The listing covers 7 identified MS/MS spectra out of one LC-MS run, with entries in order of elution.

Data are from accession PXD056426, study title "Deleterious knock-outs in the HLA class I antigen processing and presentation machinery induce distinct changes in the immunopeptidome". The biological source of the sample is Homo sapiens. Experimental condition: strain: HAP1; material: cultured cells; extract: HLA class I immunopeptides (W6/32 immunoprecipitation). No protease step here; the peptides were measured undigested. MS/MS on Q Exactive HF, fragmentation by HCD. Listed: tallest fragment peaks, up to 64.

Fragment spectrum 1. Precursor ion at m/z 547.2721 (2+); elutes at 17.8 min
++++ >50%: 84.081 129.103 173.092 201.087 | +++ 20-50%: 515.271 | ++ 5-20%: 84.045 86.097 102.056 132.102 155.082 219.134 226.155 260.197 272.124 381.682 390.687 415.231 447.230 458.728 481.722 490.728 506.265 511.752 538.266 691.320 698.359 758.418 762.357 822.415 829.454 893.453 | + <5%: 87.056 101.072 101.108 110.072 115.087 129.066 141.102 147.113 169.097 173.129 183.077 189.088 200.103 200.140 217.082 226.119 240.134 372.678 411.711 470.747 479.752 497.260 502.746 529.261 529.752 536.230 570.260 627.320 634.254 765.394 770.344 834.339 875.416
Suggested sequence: AEAGSRM[Oxidation]DKL [0.99]
Precursor error: +5.7 ppm
Fragment matches:
84.05 imm(E-H2O)
84.08 imm(K-NH3)
86.10 imm(L/I)
101.11 imm(K)
102.06 imm(E)
132.10 y1
173.09 a2
183.08 b2-H2O
201.09 b2
260.20 y2
272.12 b3
411.71 y7^2
415.23 y8-CH4SO^2
447.23 y8^2
479.75 y9-CH4SO^2
481.72 b9^2
502.75 y9-H2O^2
511.75 y9^2
515.27 precursor-CH4SO^2
538.27 precursor-H2O^2
758.42 y7-CH4SO
765.39 y6
770.34 b8-CH4SO
822.42 y7
829.45 y8-CH4SO
834.34 b8
893.45 y8

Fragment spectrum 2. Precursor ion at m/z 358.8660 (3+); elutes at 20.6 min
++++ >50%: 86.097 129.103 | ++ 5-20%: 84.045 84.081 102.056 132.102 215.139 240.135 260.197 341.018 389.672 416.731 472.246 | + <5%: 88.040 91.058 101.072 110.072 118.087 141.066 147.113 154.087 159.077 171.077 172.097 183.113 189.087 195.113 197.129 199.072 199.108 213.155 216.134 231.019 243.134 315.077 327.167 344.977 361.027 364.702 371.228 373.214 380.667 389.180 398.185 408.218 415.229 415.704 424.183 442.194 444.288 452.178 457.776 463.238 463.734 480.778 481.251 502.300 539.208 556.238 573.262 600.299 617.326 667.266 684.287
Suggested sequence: LESKDNQKL [0.99]
Precursor error: +4.2 ppm; From protein: Sin3 histone deacetylase corepressor complex component SDS3 (SUDS3, Q9H7L9); Protein's organism: Homo sapiens
Fragment matches:
84.05 imm(E-H2O)
84.08 imm(K-NH3)
86.10 imm(L/I)
88.04 imm(D)
101.07 imm(Q)
102.06 imm(E)
132.10 y1
215.14 a2
216.13 internal SK
243.13 b2
260.20 y2
364.70 y6-NH3^2
371.23 y3-NH3
373.21 y6^2
408.22 y7-NH3^2
416.73 y7^2
463.24 b8-H2O^2
463.73 b8-NH3^2
472.25 b8^2
481.25 y8^2
502.30 y4
600.30 y5-NH3
617.33 y5

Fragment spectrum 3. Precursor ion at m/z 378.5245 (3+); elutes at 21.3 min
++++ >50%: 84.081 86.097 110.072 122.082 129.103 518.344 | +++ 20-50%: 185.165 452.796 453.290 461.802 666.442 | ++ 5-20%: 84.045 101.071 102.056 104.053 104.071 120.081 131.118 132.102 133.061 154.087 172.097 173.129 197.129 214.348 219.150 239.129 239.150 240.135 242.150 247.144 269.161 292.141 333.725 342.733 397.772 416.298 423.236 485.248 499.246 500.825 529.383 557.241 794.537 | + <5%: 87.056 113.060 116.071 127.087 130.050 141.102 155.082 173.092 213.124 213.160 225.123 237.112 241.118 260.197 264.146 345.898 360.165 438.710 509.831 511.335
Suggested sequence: KEAMNHPGHL [0.90]
Precursor error: +6.1 ppm; From protein: Dihydrofolate reductase (DHFR, P00374); Protein's organism: Homo sapiens
Fragment matches:
84.05 imm(E-H2O)
84.08 imm(K-NH3)
86.10 imm(L/I)
87.06 imm(N)
102.06 imm(E)
104.05 imm(M)
110.07 imm(H)
132.10 y1
240.14 b2-H2O
241.12 b2-NH3
269.16 y2
292.14 internal HPG
423.24 y4
438.71 y8^2
557.24 b5-NH3

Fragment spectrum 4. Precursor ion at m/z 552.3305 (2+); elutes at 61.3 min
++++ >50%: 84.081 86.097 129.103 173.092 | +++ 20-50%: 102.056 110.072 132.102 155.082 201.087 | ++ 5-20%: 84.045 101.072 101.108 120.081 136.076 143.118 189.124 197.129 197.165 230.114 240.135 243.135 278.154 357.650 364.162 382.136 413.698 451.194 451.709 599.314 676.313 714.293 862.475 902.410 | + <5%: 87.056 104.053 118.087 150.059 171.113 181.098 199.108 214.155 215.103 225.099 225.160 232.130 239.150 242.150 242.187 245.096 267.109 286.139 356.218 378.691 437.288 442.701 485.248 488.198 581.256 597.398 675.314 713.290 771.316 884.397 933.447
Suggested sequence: KLLELTQKM [0.90]
Precursor error: +4.0 ppm; From protein: Transport and Golgi organization protein 1 homolog (MIA3, Q5JRA6); Protein's organism: Homo sapiens
Fragment matches:
84.05 imm(E-H2O)
84.08 imm(K-NH3)
86.10 imm(L/I)
101.07 imm(Q)
101.11 a1
102.06 imm(E)
104.05 imm(M)
150.06 y1
225.16 b2-NH3
242.19 b2
278.15 y2
597.40 b5
862.48 y7

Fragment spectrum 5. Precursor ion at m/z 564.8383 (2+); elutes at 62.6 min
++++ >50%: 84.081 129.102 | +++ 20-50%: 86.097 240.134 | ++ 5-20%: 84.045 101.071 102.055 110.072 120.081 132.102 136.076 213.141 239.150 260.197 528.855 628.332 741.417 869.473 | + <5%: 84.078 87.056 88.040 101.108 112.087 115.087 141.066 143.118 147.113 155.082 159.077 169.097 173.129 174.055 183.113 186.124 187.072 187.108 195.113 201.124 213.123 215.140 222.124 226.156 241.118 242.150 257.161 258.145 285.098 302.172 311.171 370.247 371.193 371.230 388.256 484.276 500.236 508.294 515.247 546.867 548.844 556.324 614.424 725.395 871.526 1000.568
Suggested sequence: KEAADIIQKL [0.99]
Precursor error: +6.2 ppm; From protein: Exocyst complex component 5 (EXOC5, O00471); Protein's organism: Homo sapiens
Fragment matches:
84.05 imm(E-H2O)
84.08 imm(K-NH3)
86.10 imm(L/I)
88.04 imm(D)
101.07 imm(Q)
101.11 a1
102.06 imm(E)
132.10 y1
240.13 b2-H2O
241.12 b2-NH3
258.15 b2
260.20 y2
311.17 b3-H2O
370.25 y3-H2O
371.19 internal AADI
371.23 y3-NH3
388.26 y3
515.25 b5
556.32 precursor-NH3^2
614.42 y5
628.33 b6
741.42 b7
869.47 b8
871.53 y8
1000.57 y9

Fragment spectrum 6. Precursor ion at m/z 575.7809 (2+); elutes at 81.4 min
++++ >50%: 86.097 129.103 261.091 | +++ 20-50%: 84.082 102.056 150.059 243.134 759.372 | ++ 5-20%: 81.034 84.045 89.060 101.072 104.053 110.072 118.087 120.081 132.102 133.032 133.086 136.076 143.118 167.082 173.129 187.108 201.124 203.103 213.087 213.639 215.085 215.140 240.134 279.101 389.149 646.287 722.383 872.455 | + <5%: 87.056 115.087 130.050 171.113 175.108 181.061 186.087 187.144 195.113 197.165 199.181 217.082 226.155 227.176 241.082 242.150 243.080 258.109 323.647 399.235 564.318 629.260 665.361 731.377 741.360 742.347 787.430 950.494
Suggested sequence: KEMEQLLEM [0.99]
Precursor error: +5.4 ppm; From protein: Small kinetochore-associated protein (KNSTRN, Q9Y448); Protein's organism: Homo sapiens
Fragment matches:
84.05 imm(E-H2O)
84.08 imm(K-NH3)
86.10 imm(L/I)
101.07 imm(Q)
102.06 imm(E)
104.05 imm(M)
150.06 y1
240.13 b2-H2O
261.09 y2-H2O
279.10 y2
323.65 b5^2
389.15 internal MEQ
629.26 b5-NH3
646.29 b5
731.38 a6
741.36 b6-H2O
742.35 b6-NH3
759.37 b6
872.46 b7

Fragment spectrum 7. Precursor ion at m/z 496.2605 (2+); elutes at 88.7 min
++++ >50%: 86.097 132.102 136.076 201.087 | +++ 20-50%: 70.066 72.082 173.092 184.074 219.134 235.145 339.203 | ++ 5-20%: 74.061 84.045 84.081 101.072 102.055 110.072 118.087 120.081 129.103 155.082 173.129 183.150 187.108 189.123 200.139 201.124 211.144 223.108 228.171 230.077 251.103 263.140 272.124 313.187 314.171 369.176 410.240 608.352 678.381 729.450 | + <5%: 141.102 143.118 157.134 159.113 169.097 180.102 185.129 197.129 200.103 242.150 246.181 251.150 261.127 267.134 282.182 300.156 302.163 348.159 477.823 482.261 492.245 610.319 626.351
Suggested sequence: AEAPLQYSL [0.99]
Precursor error: +4.3 ppm; From protein: Mitochondrial import inner membrane translocase subunit Tim22 (TIMM22, Q9Y584); Protein's organism: Homo sapiens
Fragment matches:
70.07 imm(P)
84.05 imm(E-H2O)
86.10 imm(L/I)
101.07 imm(Q)
102.06 imm(E)
132.10 y1
136.08 imm(Y)
141.10 internal AP-CO
169.10 internal AP
173.09 a2
183.15 internal PL-CO
201.09 b2
201.12 y2-H2O
211.14 internal PL
219.13 y2
223.11 internal YS-CO
242.15 internal LQ
251.10 internal YS
272.12 b3
282.18 internal APL
339.20 internal PLQ
369.18 b4
410.24 internal APLQ
482.26 b5
492.25 y4-H2O
610.32 b6